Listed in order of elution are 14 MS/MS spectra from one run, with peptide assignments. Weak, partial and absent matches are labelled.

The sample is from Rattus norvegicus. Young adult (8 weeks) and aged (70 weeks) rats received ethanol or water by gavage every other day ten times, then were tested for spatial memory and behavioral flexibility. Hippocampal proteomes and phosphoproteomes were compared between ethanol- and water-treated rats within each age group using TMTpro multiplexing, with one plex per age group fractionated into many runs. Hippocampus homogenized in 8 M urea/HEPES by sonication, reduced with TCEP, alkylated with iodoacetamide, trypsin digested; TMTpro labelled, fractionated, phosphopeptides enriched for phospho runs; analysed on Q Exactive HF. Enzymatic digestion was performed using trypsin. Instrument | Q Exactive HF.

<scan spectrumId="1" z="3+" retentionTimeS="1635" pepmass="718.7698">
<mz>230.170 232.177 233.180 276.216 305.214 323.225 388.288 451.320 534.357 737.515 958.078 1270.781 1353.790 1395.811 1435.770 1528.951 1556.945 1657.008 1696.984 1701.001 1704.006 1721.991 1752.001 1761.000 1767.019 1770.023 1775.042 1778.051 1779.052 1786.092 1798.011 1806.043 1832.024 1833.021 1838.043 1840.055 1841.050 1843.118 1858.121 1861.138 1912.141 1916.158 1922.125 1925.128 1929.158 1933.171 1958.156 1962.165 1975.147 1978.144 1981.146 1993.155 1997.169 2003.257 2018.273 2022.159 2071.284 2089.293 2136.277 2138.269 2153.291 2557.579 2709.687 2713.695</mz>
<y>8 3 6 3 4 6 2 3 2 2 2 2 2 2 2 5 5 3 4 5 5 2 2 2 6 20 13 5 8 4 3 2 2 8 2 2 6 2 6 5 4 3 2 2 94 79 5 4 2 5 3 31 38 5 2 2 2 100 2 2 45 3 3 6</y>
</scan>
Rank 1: [+304.2071]-K[+304.2071]K[+304.2071]EEEM[+15.9949]K[+304.2071] [0.90]
Mods: a TMTpro tag on the N-terminus, a TMTpro tag on K1, a TMTpro tag on K2, oxidation on M6 and a TMTpro tag on K7; Intensity explained: 4%; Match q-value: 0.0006
Fragment assignments: 305.214 (whole tag), 451.320 (y1), 534.357 (y2-64), 737.515 (b1), 1353.790 (y6-64), 1528.951 (a5), 1556.945 (b5), 1704.006 (b6)

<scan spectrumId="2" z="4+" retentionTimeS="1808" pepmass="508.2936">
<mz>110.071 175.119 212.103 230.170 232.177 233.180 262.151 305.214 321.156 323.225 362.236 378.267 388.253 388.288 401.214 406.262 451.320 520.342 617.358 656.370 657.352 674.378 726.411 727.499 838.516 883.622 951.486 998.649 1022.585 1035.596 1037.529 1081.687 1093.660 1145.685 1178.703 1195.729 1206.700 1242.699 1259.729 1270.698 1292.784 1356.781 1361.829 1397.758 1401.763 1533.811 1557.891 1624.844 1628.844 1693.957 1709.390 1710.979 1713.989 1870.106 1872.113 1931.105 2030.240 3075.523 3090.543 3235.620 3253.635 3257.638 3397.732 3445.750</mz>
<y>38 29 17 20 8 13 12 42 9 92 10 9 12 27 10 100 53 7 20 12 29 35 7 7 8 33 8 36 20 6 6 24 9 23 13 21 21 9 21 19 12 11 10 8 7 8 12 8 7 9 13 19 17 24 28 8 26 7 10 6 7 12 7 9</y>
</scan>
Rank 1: [+304.2071]-TPNGPNM[+15.9949]DK[+304.2071]K[+304.2071] [0.99]
Mods: a TMTpro tag on the N-terminus, oxidation on M7, a TMTpro tag on K9 and a TMTpro tag on K10; Intensity explained: 41%; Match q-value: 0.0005
Fragment assignments: 305.214 (whole tag), 378.267 (a1), 406.262 (b1), 451.320 (y1), 617.358 (b3), 656.370 (b4-18), 657.352 (b4-17), 674.378 (b4), 883.622 (y2), 998.649 (y3), 1081.687 (y4-64), 1145.685 (y4), 1195.729 (y5-64), 1242.699 (y5-17), 1259.729 (y5), 1292.784 (y6-64), 1356.781 (y6)

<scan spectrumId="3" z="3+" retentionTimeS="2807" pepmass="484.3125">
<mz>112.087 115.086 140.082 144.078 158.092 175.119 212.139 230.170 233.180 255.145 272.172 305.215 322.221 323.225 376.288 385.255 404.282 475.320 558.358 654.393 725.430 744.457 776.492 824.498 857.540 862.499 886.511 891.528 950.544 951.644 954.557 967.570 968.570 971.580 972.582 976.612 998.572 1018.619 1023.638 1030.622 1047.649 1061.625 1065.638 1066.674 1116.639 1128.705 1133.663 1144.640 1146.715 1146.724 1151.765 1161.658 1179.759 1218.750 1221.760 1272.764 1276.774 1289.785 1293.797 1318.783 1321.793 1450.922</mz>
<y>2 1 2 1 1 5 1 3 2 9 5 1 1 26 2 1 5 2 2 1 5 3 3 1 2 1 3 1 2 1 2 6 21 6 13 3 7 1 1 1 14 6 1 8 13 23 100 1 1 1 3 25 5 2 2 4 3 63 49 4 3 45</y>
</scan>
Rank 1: [+304.2071]-K[+304.2071]ELSLPR [0.80]; else [+304.2071]-TLDK[+304.2071]LPR [0.05]
Fragment assignments (top candidate): 112.087 (imm R-17), 158.092 (y1-17), 175.119 (y1), 255.145 (y2-17), 272.172 (y2), 305.215 (whole tag), 385.255 (y3), 951.644 (a3), 1066.674 (b4), 1151.765 (a5), 1179.759 (b5), 1450.922 (precursor)

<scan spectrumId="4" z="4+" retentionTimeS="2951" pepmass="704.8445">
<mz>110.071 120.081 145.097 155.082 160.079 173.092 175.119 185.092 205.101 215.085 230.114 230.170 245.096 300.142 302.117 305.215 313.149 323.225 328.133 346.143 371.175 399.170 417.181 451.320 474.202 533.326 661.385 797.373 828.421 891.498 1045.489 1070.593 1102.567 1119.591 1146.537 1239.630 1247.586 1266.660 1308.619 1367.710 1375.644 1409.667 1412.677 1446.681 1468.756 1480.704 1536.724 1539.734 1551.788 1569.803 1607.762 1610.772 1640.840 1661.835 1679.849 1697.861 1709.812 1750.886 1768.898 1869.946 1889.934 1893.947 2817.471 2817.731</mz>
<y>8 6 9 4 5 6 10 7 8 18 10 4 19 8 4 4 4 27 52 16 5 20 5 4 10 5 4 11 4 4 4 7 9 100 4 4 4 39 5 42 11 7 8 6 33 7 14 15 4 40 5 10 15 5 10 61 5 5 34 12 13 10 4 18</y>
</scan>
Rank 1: [+304.2071]-DLQQQMEQGQQGGQAGPGQEELR [0.60]
Fragment assignments: 175.119 (y1), 305.215 (whole tag), 533.326 (b2), 661.385 (b3), 828.421 (y7), 1308.619 (y13-18)

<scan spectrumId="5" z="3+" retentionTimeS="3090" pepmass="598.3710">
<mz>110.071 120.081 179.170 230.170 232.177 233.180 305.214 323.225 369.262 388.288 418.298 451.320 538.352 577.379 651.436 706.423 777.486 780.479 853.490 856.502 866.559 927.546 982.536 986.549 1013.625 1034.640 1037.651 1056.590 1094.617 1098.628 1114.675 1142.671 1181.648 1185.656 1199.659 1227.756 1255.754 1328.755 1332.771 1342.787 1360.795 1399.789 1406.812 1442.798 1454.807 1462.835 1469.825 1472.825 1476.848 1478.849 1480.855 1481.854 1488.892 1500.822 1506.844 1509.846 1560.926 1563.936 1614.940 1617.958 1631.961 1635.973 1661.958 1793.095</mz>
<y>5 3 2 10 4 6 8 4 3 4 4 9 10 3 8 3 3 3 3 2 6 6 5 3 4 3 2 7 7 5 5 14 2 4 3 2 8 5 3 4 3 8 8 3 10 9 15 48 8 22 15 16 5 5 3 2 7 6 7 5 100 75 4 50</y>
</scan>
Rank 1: [+304.2071]-K[+304.2071]EFELSK[+304.2071] [0.90]
Mods: a TMTpro tag on the N-terminus, a TMTpro tag on K1 and a TMTpro tag on K7; Intensity explained: 24%; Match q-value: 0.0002
Fragment assignments: 120.081 (imm F), 305.214 (whole tag), 369.262 (b1^2), 451.320 (y1), 538.352 (y2), 651.436 (y3), 780.479 (y4), 866.559 (b2), 927.546 (y5), 1013.625 (b3), 1056.590 (y6), 1114.675 (a4), 1142.671 (b4), 1227.756 (a5), 1255.754 (b5), 1342.787 (b6), 1793.095 (precursor)

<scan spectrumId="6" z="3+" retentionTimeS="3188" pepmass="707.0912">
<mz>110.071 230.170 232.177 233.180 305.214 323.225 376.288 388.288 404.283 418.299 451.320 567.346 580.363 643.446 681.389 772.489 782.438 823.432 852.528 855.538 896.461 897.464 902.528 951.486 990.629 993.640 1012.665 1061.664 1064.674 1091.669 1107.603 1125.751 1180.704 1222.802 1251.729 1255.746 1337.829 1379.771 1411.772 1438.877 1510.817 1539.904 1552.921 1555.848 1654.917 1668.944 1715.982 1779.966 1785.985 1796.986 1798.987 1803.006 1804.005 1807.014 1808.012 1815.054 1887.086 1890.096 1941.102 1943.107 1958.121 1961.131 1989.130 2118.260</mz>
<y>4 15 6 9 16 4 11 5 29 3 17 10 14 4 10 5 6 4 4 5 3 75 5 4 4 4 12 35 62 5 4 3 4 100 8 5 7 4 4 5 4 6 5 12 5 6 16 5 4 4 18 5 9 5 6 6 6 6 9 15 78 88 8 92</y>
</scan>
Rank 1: [+304.2071]-VYNTDPLK[+304.2071]EK[+304.2071] [0.99]
Mods: a TMTpro tag on the N-terminus, a TMTpro tag on K8 and a TMTpro tag on K10; Intensity explained: 38%; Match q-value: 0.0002
Fragment assignments: 305.214 (whole tag), 376.288 (a1), 404.283 (b1), 451.320 (y1), 567.346 (b2), 580.363 (y2), 643.446 (int(PLK[+304.2071])), 681.389 (b3), 772.489 (int(PLK[+304.2071]E)), 782.438 (b4), 897.464 (b5), 1012.665 (y3), 1107.603 (b7), 1125.751 (y4), 1222.802 (y5), 1337.829 (y6), 1438.877 (y7), 1539.904 (b8), 1552.921 (y8), 1668.944 (b9), 1715.982 (y9)

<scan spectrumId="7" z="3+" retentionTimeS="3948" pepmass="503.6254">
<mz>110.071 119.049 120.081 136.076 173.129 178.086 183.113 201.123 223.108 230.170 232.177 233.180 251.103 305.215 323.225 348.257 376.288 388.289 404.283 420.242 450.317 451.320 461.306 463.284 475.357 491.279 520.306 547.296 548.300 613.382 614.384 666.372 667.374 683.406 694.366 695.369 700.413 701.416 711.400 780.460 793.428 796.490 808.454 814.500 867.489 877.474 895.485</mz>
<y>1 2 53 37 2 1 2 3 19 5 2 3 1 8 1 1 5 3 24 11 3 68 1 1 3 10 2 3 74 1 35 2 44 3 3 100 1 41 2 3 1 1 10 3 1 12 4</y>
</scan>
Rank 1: [+304.2071]-DAGFLSYK[+304.2071] [0.99]
Mods: a TMTpro tag on the N-terminus and a TMTpro tag on K8; Intensity explained: 89%; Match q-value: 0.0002
Fragment assignments: 120.081 (imm F), 136.076 (imm Y), 173.129 (int(LS-28)), 183.113 (int(LS-18)), 201.123 (int(LS)), 223.108 (int(SY-28)), 251.103 (int(SY)), 305.215 (whole tag), 420.242 (b1), 451.320 (y1), 463.284 (a2), 491.279 (b2), 520.306 (a3), 548.300 (b3), 614.384 (y2), 667.374 (a4), 683.406 (y3-18), 695.369 (b4), 701.416 (y3), 780.460 (a5), 796.490 (y4-18), 808.454 (b5), 814.500 (y4), 867.489 (a6), 877.474 (b6-18), 895.485 (b6)

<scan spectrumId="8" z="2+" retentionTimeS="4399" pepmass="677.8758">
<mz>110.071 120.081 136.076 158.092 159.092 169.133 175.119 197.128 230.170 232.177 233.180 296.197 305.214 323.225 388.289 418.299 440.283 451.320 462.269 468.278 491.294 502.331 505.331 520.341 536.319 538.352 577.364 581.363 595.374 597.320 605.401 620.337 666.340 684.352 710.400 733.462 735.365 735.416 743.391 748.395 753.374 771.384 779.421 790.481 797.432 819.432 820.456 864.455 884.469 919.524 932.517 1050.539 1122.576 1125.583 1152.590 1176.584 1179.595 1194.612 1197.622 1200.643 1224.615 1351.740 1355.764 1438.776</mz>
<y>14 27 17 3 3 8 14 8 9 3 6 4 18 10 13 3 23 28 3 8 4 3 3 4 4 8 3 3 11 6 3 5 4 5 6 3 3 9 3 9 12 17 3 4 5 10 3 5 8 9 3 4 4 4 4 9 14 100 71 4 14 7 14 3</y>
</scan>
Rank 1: [+304.2071]-WEQALTFR [0.90]
Mods: a TMTpro tag on the N-terminus; Intensity explained: 17%; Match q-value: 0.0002
Fragment assignments: 120.081 (imm F), 158.092 (y1-17), 159.092 (imm W), 175.119 (y1), 305.214 (whole tag), 491.294 (b1), 536.319 (y4), 620.337 (b2), 735.416 (y6), 748.395 (b3), 819.432 (b4), 864.455 (y7), 932.517 (b5)

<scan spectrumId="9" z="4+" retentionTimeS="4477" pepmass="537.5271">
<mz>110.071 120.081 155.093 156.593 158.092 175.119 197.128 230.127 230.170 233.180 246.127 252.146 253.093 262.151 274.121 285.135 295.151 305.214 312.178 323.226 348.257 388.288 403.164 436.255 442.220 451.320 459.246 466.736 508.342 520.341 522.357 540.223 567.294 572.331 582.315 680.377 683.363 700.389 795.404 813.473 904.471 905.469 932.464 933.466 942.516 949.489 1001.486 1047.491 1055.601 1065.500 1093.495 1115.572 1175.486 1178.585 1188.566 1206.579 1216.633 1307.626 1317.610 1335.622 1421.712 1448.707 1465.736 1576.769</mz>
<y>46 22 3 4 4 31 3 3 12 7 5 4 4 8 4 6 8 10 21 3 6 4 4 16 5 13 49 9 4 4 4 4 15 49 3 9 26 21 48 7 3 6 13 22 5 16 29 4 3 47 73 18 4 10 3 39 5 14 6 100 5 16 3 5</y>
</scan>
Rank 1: [+304.2071]-MMLDHC[+57.0215]LELQLFHR [0.99]
Mods: a TMTpro tag on the N-terminus and carbamidomethylation on C6; Intensity explained: 48%; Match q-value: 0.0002
Fragment assignments: 110.071 (imm H), 120.081 (imm F), 156.593 (y2^2), 158.092 (y1-17), 175.119 (y1), 230.127 (y3^2), 246.127 (int(C[+57.0215]L-28)), 253.093 (int(DH)), 274.121 (int(C[+57.0215]L)), 285.135 (int(FH)), 295.151 (y2-17), 305.214 (whole tag), 312.178 (y2), 403.164 (int(C[+57.0215]LE)), 436.255 (b1), 442.220 (y3-17), 459.246 (y3), 466.736 (b5^2), 540.223 (int(HC[+57.0215]LE)), 567.294 (b2), 572.331 (y4), 680.377 (b3), 683.363 (y5-17), 700.389 (y5), 795.404 (b4), 813.473 (y6), 904.471 (a5), 932.464 (b5), 942.516 (y7), 1055.601 (y8)

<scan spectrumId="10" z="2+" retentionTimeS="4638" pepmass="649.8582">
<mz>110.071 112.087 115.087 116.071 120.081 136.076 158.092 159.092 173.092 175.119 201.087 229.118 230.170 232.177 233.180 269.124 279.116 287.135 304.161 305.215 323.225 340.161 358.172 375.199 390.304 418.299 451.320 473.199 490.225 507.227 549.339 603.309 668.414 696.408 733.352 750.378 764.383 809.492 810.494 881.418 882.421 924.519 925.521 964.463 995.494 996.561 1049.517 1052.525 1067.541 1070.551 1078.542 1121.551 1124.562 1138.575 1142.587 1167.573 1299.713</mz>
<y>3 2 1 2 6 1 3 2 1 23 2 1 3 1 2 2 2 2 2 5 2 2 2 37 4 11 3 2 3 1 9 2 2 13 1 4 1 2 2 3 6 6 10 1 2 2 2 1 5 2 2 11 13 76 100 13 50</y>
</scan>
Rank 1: [+304.2071]-LMFLDAER [0.99]
Mods: a TMTpro tag on the N-terminus; Intensity explained: 31%; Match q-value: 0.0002
Fragment assignments: 112.087 (imm R-17), 120.081 (imm F), 158.092 (y1-17), 175.119 (y1), 287.135 (y2-17), 304.161 (y2), 305.215 (whole tag), 358.172 (y3-17), 375.199 (y3), 390.304 (a1), 418.299 (b1), 473.199 (y4-17), 490.225 (y4), 507.227 (int(MFLD)), 549.339 (b2), 603.309 (y5), 668.414 (a3), 696.408 (b3), 733.352 (y6-17), 750.378 (y6), 809.492 (b4), 881.418 (y7), 924.519 (b5)

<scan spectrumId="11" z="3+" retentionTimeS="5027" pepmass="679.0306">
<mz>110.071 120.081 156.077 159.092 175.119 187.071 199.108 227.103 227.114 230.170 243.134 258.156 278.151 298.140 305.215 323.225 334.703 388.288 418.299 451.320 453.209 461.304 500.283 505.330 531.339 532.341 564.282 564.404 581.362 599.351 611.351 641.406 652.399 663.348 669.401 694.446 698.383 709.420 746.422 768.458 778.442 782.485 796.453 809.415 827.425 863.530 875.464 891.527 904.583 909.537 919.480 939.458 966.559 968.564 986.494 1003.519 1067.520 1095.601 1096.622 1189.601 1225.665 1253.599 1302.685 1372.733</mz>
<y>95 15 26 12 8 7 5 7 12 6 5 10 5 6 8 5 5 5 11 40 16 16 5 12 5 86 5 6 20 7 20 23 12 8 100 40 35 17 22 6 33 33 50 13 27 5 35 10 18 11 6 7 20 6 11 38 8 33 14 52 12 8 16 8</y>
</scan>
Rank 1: [+304.2071]-GVAHLWQEFVLEM[+15.9949]R [0.99]
Mods: a TMTpro tag on the N-terminus and oxidation on M13; Intensity explained: 53%; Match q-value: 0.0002
Fragment assignments: 110.071 (imm H), 120.081 (imm F), 159.092 (imm W), 175.119 (y1), 258.156 (y2-64), 305.215 (whole tag), 461.304 (b2), 500.283 (y4-64), 532.341 (b3), 564.282 (y4), 599.351 (y5-64), 641.406 (a4), 663.348 (y5), 669.401 (b4), 746.422 (y6-64), 782.485 (b5), 875.464 (y7-64), 939.458 (y7), 968.564 (b6), 1003.519 (y8-64), 1067.520 (y8), 1096.622 (b7), 1189.601 (y9-64), 1225.665 (b8), 1253.599 (y9), 1302.685 (y10-64), 1372.733 (b9)
Probably mixed in: [+304.2071]-SLFGSIGEIESC[+57.0215]K[+304.2071] [z=3] - 451.320 (y1), 505.330 (b2), 611.351 (y2), 652.399 (b3), 698.383 (y3), 709.420 (b4), 796.453 (b5), 827.425 (y4), 909.537 (b6), 966.559 (b7), 1095.601 (b8)

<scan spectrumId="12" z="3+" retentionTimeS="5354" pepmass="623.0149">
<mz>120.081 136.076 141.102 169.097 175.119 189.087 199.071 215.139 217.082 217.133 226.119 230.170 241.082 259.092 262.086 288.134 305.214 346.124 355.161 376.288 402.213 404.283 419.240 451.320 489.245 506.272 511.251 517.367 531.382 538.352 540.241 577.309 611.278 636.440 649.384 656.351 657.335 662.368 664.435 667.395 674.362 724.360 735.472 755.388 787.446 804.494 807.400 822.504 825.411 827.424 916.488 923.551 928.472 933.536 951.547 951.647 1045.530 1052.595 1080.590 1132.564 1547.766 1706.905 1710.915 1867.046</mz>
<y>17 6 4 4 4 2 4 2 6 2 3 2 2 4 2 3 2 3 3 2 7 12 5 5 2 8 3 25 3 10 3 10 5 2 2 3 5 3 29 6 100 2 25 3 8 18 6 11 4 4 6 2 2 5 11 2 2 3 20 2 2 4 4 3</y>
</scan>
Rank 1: [+304.2071]-VLFASEEIPASPFR [0.99]
Mods: a TMTpro tag on the N-terminus; Intensity explained: 79%; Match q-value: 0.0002
Fragment assignments: 120.081 (imm F), 141.102 (int(PA-28)), 169.097 (int(PA)), 175.119 (y1), 189.087 (int(SE-28)), 199.071 (int(SE-18)), 217.082 (int(SE)), 241.082 (int(EE-18)), 259.092 (int(EE)), 305.214 (whole tag), 346.124 (int(SEE)), 376.288 (a1), 402.213 (y3-17), 404.283 (b1), 419.240 (y3), 489.245 (y4-17), 506.272 (y4), 517.367 (b2), 577.309 (y5), 636.440 (a3), 656.351 (y6-18), 657.335 (y6-17), 664.435 (b3), 674.362 (y6), 735.472 (b4), 787.446 (y7), 804.494 (b5-18), 822.504 (b5), 916.488 (y8), 923.551 (a6), 933.536 (b6-18), 951.547 (b6), 1045.530 (y9), 1052.595 (a7), 1080.590 (b7), 1132.564 (y10)

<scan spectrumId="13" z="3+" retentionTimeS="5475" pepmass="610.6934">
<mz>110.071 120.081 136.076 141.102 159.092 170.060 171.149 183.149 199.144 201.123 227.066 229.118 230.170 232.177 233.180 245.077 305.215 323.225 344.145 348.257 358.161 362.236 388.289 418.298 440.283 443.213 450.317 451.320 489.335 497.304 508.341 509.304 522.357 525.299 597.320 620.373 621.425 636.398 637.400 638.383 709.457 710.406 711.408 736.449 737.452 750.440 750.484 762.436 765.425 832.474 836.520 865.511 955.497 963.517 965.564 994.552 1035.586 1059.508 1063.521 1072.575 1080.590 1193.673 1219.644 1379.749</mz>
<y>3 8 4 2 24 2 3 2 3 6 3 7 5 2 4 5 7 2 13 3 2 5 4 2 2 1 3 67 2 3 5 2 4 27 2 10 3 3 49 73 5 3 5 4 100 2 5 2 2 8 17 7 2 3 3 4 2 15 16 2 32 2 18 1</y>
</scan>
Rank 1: [+304.2071]-GYIVVEDLWK[+304.2071] [0.99]
Mods: a TMTpro tag on the N-terminus and a TMTpro tag on K10; Intensity explained: 77%; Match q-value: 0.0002
Fragment assignments: 136.076 (imm Y), 159.092 (imm W), 171.149 (int(VV-28)), 199.144 (int(VV)), 201.123 (int(VE-28)), 227.066 (int(ED-18)), 229.118 (int(VE)), 245.077 (int(ED)), 305.215 (whole tag), 344.145 (int(VED)), 358.161 (int(EDL)), 362.236 (b1), 443.213 (int(VVED)), 451.320 (y1), 497.304 (a2), 525.299 (b2), 620.373 (b3-18), 637.400 (y2), 638.383 (b3), 709.457 (a4), 737.452 (b4), 750.484 (y3), 836.520 (b5), 865.511 (y4), 965.564 (b6), 994.552 (y5), 1080.590 (b7), 1193.673 (b8), 1379.749 (b9)

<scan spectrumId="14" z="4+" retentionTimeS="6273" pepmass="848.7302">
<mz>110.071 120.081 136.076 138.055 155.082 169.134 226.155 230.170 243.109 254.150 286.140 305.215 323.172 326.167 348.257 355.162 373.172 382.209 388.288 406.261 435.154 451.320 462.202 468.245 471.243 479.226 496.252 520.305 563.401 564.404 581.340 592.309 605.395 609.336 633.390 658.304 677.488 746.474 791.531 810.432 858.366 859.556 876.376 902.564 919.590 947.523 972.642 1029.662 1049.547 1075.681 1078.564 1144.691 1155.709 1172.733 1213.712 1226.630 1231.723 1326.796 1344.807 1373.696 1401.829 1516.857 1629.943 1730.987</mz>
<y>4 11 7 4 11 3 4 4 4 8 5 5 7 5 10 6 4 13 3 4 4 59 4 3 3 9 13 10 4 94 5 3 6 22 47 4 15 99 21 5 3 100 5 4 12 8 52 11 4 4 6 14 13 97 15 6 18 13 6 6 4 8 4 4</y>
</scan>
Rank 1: [+304.2071]-TNIILLGDSIGDLTM[+15.9949]ADGVPGVQNILK[+304.2071] [0.99]
Mods: a TMTpro tag on the N-terminus, oxidation on M15 and a TMTpro tag on K27; Intensity explained: 85%; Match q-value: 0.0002
Fragment assignments: 155.082 (int(PG)), 243.109 (int(QN)), 254.150 (int(GVP)), 286.140 (int(LGD)), 305.215 (whole tag), 373.172 (int(LGDS)), 382.209 (int(PGVQ)), 406.261 (b1), 435.154 (int(TM[+15.9949]AD)), 451.320 (y1), 496.252 (int(PGVQN)), 520.305 (b2), 564.404 (y2), 605.395 (a3), 609.336 (int(PGVQNI)), 633.390 (b3), 677.488 (y3), 746.474 (b4), 791.531 (y4), 859.556 (b5), 902.564 (y5-17), 919.590 (y5), 972.642 (b6), 1029.662 (b7), 1075.681 (y7), 1144.691 (b8), 1155.709 (y8-17), 1172.733 (y8), 1213.712 (b9-18), 1231.723 (b9), 1326.796 (b10-18), 1344.807 (b10), 1401.829 (b11), 1516.857 (b12), 1629.943 (b13), 1730.987 (b14)